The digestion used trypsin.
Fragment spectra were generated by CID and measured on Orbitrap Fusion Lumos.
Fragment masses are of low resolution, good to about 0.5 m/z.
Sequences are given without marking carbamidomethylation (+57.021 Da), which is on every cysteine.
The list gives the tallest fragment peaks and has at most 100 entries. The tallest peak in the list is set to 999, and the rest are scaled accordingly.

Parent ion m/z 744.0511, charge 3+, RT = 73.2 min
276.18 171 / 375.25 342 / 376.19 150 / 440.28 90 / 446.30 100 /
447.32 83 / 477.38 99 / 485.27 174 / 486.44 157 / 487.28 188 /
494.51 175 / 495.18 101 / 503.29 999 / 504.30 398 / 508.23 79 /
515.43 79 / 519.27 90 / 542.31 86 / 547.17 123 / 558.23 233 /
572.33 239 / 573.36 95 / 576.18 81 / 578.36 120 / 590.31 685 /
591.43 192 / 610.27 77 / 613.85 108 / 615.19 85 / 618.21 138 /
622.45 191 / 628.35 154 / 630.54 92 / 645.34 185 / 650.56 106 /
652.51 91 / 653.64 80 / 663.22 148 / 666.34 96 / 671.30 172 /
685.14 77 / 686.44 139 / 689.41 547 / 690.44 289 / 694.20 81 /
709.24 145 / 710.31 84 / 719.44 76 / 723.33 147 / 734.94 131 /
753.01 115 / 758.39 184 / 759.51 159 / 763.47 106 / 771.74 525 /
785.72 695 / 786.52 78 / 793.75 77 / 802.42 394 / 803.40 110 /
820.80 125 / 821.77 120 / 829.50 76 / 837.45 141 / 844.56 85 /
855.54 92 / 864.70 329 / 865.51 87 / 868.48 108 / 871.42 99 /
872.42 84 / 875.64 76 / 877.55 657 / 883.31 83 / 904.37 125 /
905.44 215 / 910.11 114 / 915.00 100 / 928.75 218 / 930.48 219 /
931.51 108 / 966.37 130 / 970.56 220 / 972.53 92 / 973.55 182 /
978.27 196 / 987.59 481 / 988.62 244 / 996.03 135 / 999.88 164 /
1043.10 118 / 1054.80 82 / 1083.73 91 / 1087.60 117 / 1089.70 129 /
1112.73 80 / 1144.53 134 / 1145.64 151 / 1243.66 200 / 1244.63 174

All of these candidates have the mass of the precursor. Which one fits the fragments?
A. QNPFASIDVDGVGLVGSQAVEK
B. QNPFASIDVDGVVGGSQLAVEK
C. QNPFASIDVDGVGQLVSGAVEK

QNPFASIDVDGVGQLVSGAVEK, candidate C. Tally of matched b and y ions: 17 for A, 16 for B and 21 for C.

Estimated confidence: near certain, 99%
Fragment assignments:
| m/z | ion |
|---|---|
| 503.29 | y5 |
| 590.31 | y6 |
| 689.41 | y7 |
| 771.74 | b15^2 |
| 987.59 | y10 |
| 504.30 | y5 M+1 |
| 802.42 | y8 |
| 375.25 | y3 |
| 864.70 | b17^2 |
| 690.44 | y7 M+1 |
| 988.62 | y10 M+1 |
| 572.33 | y12^2 or y6-H2O |
| 558.23 | b5 |
| 970.56 | y10-NH3 |
| 930.48 | y9 |
| 928.75 | b19^2 |
| 1243.66 | b12 |
| 978.27 | b20^2 |
| 591.43 | y6 M+1 |
| 622.45 | b12^2 |
| 487.28 | b4 |
| 645.34 | b6 |
| 758.39 | b7 |
| 1244.63 | b12 M+1 |
| 485.27 | y5-H2O |
| 276.18 | y2 |
| 1144.53 | b11 |
| 1087.60 | b10 |
| 803.40 | y8 M+1 |
| 931.51 | y9 M+1 |
| 446.30 | y4 |
| 972.53 | b9 |
| 793.75 | y16^2 |